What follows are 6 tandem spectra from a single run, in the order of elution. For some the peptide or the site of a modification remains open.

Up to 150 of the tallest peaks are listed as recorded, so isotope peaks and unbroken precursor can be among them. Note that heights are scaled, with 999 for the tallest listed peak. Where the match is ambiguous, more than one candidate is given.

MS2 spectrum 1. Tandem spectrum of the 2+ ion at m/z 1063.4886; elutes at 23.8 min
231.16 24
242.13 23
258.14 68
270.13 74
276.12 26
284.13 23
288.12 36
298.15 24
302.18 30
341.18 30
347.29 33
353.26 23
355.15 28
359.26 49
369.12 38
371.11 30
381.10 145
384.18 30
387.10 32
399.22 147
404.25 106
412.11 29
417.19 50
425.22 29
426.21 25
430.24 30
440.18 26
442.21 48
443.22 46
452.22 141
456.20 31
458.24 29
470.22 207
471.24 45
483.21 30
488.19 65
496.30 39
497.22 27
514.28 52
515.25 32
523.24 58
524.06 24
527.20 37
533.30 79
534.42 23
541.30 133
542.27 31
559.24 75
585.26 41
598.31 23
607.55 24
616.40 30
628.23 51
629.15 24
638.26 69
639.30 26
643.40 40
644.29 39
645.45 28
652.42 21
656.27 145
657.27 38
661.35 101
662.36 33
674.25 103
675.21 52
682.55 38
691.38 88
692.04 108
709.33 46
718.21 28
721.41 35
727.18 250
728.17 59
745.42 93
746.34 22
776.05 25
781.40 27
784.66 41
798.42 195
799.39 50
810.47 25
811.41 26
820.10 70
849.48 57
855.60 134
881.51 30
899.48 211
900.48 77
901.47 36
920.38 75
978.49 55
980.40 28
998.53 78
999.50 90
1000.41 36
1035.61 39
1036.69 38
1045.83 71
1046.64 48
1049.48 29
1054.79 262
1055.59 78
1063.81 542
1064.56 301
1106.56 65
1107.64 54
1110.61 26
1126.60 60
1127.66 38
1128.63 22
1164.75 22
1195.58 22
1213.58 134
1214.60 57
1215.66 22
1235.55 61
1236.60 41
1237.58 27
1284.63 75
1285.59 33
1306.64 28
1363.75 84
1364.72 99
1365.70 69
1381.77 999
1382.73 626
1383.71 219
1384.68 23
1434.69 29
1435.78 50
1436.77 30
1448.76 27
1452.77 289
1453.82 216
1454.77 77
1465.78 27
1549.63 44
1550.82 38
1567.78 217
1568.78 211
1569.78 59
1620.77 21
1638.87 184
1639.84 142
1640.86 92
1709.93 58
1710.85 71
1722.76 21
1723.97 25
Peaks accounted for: 1381.77 y(13), 1382.73 y(13) M+1, 1452.77 y(14), 1054.79 precursor-H2O++, 727.18 y(14)++, 1567.78 y(15), 1453.82 y(14) M+1, 899.48 y(8), 1568.78 y(15) M+1, 470.22 b(5)-H2O, 798.42 y(7), 1638.87 y(16), 399.22 b(4)-H2O, 656.27 b(7)-H2O, 1639.84 y(16) M+1, 855.60 y(17)++, 1213.58 y(11), 541.30 b(6)-H2O, 404.25 y(4), 674.25 b(7), 661.35 y(6), 1364.72 y(13)-NH3, 745.42 b(8), 691.38 y(13)++, 1363.75 y(13)-H2O, 533.30 y(5), 998.53 y(9), 900.48 y(8) M+1, 1284.63 y(12), 559.24 b(6), 270.13 b(3)-H2O, 1710.85 y(17) M+1, 1365.70 y(13)-NH3 M+1, 488.19 b(5), 1126.60 y(10), 1709.93 y(17), 1214.60 y(11) M+1, 675.21 b(7) M+1, 417.19 b(4), 799.39 y(7) M+1, 657.27 b(7)-H2O M+1, 1127.66 y(10) M+1, 288.12 b(3), 347.29 y(3), 1285.59 y(12) M+1, 662.36 y(6) M+1, 781.40 y(7)-NH3, 1448.76 b(15)-NH3, 1465.78 b(15), 276.12 y(2), 1110.61 b(12)-H2O, 534.42 y(5) M+1, 1195.58 y(11)-H2O, 746.34 b(8) M+1, 1620.77 y(16)-H2O, 1722.76 b(17)
Interpretation: EGTEAADAPASQVTHQEGAQ[Deamidated]K
Match confidence: 0.98
Molecular formula: C86H136N26O37
Monoisotopic mass: 2124.9560 Da
Neutral mass: 2124.963 Da
Order taken from the database: E1-T3, Q20-K21

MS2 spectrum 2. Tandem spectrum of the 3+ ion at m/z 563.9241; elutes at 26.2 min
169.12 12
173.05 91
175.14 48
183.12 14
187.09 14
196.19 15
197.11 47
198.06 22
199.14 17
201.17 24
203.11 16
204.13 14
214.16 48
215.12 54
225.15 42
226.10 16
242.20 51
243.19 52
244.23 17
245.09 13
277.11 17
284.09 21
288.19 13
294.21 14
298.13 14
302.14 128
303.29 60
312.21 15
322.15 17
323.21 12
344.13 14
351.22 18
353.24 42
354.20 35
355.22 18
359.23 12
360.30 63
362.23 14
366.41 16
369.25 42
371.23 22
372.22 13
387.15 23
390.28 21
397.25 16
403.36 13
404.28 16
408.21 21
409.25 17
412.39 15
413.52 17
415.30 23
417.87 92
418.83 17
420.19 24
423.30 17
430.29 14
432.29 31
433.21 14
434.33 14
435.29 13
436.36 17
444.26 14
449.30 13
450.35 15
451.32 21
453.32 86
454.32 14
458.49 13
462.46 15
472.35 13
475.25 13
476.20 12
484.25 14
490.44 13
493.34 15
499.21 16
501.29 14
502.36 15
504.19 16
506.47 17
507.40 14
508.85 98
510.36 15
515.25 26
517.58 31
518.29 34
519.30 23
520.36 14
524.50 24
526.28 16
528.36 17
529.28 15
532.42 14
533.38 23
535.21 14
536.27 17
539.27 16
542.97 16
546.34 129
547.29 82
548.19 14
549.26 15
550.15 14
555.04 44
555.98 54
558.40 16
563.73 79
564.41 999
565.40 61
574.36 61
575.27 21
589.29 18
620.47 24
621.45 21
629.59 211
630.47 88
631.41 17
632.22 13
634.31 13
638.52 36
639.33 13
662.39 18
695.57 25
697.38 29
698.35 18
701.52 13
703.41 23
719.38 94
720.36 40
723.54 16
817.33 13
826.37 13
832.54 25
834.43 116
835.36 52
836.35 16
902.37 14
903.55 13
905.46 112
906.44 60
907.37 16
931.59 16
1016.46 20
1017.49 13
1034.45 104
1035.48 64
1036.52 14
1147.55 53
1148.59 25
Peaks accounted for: 629.59 y(11)-H2O++ or b(12)++, 302.14 b(3), 834.43 y(7), 905.46 y(8), 1034.45 y(9), 719.38 y(6), 417.87 y(7)++, 173.05 b(2), 453.32 y(8)++, 547.29 y(4), 1035.48 y(9) M+1, 360.30 y(6)++, 574.36 y(10)++, 303.29 y(2), 906.44 y(8) M+1, 1147.55 y(10), 835.36 y(7) M+1, 175.14 y(1), 720.36 y(6) M+1, 638.52 y(11)++, 432.29 y(3), 1148.59 y(10) M+1, 284.09 b(3)-H2O, 662.39 y(5), 397.25 b(4)-H2O, 526.28 b(5)-NH3, 548.19 y(4) M+1
Interpretation: GDEIQIEAN[Deamidated]GDDEKR
Match confidence: 0.98
Molecular formula: C67H108N20O31
Monoisotopic mass: 1688.7489 Da
Neutral mass: 1688.750 Da
Order taken from the database: G1-D2

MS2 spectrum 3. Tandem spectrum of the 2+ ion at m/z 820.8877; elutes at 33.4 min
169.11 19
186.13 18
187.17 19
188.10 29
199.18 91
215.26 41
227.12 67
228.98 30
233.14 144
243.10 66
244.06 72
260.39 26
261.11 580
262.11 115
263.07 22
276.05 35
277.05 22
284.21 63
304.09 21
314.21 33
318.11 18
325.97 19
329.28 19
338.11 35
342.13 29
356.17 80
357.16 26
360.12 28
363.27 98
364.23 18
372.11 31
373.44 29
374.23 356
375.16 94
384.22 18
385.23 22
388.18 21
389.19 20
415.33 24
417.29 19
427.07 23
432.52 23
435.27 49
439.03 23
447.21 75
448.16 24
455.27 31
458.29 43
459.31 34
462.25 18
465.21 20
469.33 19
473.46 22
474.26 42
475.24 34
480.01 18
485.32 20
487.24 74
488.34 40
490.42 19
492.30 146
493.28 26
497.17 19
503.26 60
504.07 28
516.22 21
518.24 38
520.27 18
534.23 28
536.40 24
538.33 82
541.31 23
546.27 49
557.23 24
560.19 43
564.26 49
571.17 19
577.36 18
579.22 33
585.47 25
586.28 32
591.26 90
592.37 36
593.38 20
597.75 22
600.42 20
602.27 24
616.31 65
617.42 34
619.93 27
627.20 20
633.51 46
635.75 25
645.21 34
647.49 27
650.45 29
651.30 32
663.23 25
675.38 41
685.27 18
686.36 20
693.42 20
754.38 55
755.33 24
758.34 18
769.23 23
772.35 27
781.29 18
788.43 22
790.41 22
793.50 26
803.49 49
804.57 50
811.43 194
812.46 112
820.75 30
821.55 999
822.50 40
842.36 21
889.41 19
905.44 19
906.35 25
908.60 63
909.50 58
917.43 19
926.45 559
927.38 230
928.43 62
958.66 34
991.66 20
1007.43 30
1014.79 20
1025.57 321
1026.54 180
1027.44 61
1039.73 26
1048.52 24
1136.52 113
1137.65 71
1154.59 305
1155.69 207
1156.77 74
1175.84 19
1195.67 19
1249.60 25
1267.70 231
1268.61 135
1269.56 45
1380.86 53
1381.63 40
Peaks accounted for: 261.11 b(2), 926.45 y(8), 374.23 b(3), 1025.57 y(9), 1154.59 y(10), 1267.70 y(11), 927.38 y(8) M+1, 1155.69 y(10) M+1, 811.43 y(7), 1026.54 y(9) M+1, 492.30 y(4), 233.14 a(2), 1268.61 y(11) M+1, 1136.52 y(10)-H2O, 363.27 y(3), 375.16 b(3) M+1, 591.26 y(5), 356.17 b(3)-H2O, 487.24 b(4), 1137.65 y(10)-H2O M+1, 243.10 b(2)-H2O, 616.31 b(5), 754.38 y(6), 1380.86 y(12), 474.26 y(4)-H2O, 592.37 y(5) M+1, 617.42 b(5) M+1, 493.28 y(4) M+1, 357.16 b(3)-H2O M+1, 793.50 y(7)-H2O, 1249.60 y(11)-H2O, 755.33 y(6) M+1, 469.33 b(4)-H2O, 364.23 y(3) M+1
Interpretation: MEIIEVN[Deamidated]GYVESEK
Match confidence: 0.98
Molecular formula: C71H113N15O27S
Monoisotopic mass: 1639.7651 Da
Neutral mass: 1639.761 Da
Order taken from the database: M1-E2, S12-K14

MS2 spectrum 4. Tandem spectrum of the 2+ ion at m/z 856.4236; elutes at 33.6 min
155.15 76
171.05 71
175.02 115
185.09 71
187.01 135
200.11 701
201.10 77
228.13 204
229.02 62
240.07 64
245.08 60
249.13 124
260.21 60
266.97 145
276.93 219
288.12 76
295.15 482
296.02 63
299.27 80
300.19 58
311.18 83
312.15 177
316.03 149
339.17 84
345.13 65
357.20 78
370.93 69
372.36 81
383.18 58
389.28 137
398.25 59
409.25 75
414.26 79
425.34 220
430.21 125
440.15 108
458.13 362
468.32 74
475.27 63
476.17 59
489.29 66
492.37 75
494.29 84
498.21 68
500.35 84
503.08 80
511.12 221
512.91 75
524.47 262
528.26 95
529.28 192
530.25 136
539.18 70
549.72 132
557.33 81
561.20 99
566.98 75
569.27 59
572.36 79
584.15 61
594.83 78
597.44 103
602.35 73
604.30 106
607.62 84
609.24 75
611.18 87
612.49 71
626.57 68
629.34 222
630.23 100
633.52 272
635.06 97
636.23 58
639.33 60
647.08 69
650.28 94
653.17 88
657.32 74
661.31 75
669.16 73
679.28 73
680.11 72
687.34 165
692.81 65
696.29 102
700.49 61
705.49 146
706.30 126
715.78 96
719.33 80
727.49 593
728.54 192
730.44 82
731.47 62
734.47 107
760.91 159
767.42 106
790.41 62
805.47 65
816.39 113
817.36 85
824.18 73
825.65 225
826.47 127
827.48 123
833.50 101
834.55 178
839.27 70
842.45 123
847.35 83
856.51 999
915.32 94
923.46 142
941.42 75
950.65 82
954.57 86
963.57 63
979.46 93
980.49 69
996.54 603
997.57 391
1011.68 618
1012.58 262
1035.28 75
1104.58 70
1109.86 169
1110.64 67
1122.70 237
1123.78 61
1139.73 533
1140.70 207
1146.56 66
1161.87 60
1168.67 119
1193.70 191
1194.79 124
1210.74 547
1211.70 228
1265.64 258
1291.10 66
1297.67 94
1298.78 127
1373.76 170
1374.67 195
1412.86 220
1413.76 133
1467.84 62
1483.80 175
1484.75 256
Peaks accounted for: 200.11 a(2), 997.57 y(8), 1484.75 y(13), 1211.70 y(10), 228.13 b(2), 834.55 y(7), 687.34 y(6)-H2O or a(7), 705.49 y(6), 1298.78 y(11), 604.30 y(5), 299.27 b(3), 414.26 b(4), 602.35 b(6), 475.27 y(4), 260.21 y(2)
Interpretation: NIADSTIYQ[Deamidated]TEQSLK
Match confidence: 0.70
Alternatives: NIADSTIYQTEQ[Deamidated]SLK (0.05)
The fragments leave the site open.
Neutral mass: 1710.833 Da

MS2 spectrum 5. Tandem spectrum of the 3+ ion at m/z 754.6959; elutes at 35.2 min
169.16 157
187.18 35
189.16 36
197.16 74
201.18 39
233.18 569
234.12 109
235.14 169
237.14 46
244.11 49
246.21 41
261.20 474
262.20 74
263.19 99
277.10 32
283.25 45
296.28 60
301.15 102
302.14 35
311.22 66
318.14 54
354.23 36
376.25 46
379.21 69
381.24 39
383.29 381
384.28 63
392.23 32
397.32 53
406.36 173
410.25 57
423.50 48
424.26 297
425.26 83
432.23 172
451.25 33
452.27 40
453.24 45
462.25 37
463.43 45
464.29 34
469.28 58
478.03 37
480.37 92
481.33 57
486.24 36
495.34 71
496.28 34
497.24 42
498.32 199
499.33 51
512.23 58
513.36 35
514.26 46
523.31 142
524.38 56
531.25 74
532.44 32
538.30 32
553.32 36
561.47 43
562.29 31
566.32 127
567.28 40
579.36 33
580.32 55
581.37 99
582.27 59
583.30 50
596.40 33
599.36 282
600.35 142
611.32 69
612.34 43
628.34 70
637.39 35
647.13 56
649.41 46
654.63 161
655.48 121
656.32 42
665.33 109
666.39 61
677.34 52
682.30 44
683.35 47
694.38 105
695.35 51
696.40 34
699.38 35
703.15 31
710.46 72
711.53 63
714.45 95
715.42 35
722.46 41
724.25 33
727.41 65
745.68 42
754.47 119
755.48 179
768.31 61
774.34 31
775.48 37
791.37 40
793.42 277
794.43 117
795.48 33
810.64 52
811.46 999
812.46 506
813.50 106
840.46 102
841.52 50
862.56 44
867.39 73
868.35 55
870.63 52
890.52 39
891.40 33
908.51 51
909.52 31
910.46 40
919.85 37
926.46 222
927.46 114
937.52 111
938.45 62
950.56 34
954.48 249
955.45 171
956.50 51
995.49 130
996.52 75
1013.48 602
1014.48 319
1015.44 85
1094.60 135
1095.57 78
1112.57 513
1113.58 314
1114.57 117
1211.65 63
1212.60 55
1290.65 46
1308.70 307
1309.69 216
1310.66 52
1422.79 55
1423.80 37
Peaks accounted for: 811.46 y(7), 1013.48 y(9), 233.18 a(2), 1112.57 y(10), 812.46 y(7) M+1, 261.20 b(2), 383.29 y(3), 1014.48 y(9) M+1, 1113.58 y(10) M+1, 1308.70 y(12), 424.26 b(3), 599.36 y(5), 793.42 y(7)-H2O, 954.48 b(8), 926.46 y(8), 1309.69 y(12) M+1, 498.32 y(4), 406.36 y(7)++ or b(3)-H2O, 955.45 b(8) M+1, 600.35 y(5) M+1, 523.31 b(4), 1094.60 y(10)-H2O, 995.49 y(9)-H2O, 927.46 y(8) M+1, 937.52 b(8)-NH3, 840.46 b(7), 581.37 y(5)-H2O, 714.45 y(6), 480.37 y(4)-H2O, 425.26 b(3) M+1, 1211.65 y(11), 384.28 y(3) M+1, 938.45 b(8)-NH3 M+1, 524.38 b(4) M+1, 1422.79 y(13), 1212.60 y(11) M+1, 499.33 y(4) M+1, 841.52 b(7) M+1, 246.21 y(2), 1423.80 y(13) M+1, 715.42 y(6) M+1
Interpretation: FLYVMGENPVVSDPDTN[Deamidated]HVK
Match confidence: 0.95
Molecular formula: C101H152N24O33S
Monoisotopic mass: 2261.0674 Da
Neutral mass: 2261.066 Da
Order taken from the database: F1-L2, M5-E7, V19-K20

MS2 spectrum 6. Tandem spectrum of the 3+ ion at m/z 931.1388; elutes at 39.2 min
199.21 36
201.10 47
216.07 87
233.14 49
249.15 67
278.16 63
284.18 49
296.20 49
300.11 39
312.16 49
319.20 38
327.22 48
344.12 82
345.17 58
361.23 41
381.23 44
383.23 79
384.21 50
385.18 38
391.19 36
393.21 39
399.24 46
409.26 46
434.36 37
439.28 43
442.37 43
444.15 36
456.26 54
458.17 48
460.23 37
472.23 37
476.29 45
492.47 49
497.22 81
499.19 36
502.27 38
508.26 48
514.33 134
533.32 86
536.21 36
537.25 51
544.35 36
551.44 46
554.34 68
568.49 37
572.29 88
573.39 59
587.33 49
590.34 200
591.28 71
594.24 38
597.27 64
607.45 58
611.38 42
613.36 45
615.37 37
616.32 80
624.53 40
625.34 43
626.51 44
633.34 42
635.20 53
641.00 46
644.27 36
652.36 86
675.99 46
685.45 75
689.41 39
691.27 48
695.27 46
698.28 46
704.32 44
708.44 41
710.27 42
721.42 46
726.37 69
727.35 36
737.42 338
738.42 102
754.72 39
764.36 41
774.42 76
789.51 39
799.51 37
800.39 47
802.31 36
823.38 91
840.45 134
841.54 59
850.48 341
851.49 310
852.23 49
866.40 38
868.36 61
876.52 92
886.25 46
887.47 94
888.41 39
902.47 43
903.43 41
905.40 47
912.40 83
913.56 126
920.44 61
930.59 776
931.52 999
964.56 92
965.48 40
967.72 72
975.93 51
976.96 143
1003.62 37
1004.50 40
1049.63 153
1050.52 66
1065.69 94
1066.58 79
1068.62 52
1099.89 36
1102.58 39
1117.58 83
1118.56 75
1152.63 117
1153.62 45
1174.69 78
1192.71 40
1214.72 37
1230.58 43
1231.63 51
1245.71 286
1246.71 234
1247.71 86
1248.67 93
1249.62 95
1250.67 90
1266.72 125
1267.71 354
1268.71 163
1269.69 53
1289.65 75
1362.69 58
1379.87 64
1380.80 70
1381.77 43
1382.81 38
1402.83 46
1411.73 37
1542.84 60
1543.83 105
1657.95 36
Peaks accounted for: 850.48 y(8), 737.42 y(7), 590.34 y(6), 840.45 b(8), 1266.72 y(12), 1152.63 y(11), 738.42 y(7) M+1, 1249.62 y(12)-NH3, 1065.69 y(10), 1248.67 b(12), 964.56 y(9), 823.38 b(8)-NH3, 1250.67 y(12)-NH3 M+1, 216.07 b(2), 533.32 y(5), 1117.58 b(11)-H2O, 344.12 b(3), 1066.58 y(10) M+1, 591.28 y(6) M+1, 726.37 b(7), 554.34 b(5), 920.44 b(9)-NH3, 1542.84 y(14), 841.54 b(8) M+1, 1231.63 b(12)-NH3, 327.22 b(3)-NH3, 476.29 y(4), 1153.62 y(11) M+1, 611.38 b(6), 965.48 y(9) M+1, 1411.73 b(13), 727.35 b(7) M+1
Interpretation: TNQPLGDNPPTIYINSTNIFGGTEVK at M+1
Match confidence: 0.98
Molecular formula: C123H192N32O42
Monoisotopic mass: 2789.3872 Da
Neutral mass: 2790.395 Da (M+1 peak)
Order taken from the database: T1-N2, P4-L5, P9-I12, T23-K26

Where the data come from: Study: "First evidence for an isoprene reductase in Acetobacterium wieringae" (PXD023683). Recorded for this sample: organism: enrichment culture (Acetobacterium wieringae and Comamonas sp.); material: cells; medium: H2/bicarbonate minimal medium; treatment: no isoprene; time: 10 days. Proteolysis was carried out with trypsin. Note that the data were acquired on Orbitrap Fusion Lumos with HCD fragmentation. Fragment tolerance: 0.5 m/z.